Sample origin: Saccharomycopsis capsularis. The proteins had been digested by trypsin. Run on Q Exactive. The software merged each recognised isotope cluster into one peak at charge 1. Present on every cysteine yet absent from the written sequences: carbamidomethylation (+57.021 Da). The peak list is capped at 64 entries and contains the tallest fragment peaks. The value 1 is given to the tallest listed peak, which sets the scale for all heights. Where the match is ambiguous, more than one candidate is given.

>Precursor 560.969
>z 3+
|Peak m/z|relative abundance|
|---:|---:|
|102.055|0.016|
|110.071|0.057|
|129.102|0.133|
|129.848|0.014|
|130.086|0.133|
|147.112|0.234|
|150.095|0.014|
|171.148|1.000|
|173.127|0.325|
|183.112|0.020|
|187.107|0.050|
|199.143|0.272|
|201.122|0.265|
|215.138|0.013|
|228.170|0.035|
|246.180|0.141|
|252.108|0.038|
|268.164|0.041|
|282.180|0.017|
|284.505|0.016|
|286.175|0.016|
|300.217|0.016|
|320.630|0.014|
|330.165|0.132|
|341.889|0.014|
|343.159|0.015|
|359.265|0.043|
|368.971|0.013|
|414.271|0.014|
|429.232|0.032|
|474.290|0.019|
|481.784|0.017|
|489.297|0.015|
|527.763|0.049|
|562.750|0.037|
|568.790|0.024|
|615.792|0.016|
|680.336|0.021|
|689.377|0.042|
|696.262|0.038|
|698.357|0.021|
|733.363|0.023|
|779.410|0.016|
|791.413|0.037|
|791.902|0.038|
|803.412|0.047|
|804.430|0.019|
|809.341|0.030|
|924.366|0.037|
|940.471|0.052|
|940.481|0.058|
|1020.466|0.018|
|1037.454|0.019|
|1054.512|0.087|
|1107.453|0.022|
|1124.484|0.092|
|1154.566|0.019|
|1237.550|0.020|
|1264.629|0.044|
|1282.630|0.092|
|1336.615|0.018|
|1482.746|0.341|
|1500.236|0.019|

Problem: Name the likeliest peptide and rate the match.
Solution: VVSLEVNHNSQN(deam)IVK
Probability correct: 95%
Other contenders: n/a

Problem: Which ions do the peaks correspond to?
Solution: 102.055 immonium E | 110.071 immonium H | 129.102 y1-H2O | 130.086 y1-NH3 | 147.112 y1 | 171.148 a2 | 173.127 int(SL-CO) | 183.112 int(SL-H2O) | 187.107 int(VS) | 199.143 b2 | 201.122 int(SL) | 228.170 y2-H2O | 246.180 y2 | 252.108 int(NH) | 268.164 b3-H2O | 286.175 b3 | 330.165 int(SLE) | 343.159 int(EVN) | 359.265 y3 | 429.232 int(VSLE) | 474.290 y4 | 527.763 y9²⁺ | 568.790 y10-NH3²⁺ | 689.377 y6 | 698.357 y12²⁺ | 733.363 y13-NH3²⁺ | 791.413 y14²⁺ | 803.412 y7 | 940.481 y8 | 1054.512 y9 | 1264.629 y11-H2O | 1282.630 y11 | 1482.746 y13

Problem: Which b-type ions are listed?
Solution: b2 and b3.

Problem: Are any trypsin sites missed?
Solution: Missed sites: 0.

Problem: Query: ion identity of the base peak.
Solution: The ion a2 accounts for m/z 171.148: the first 2 residues (VV), charge 1+, minus CO.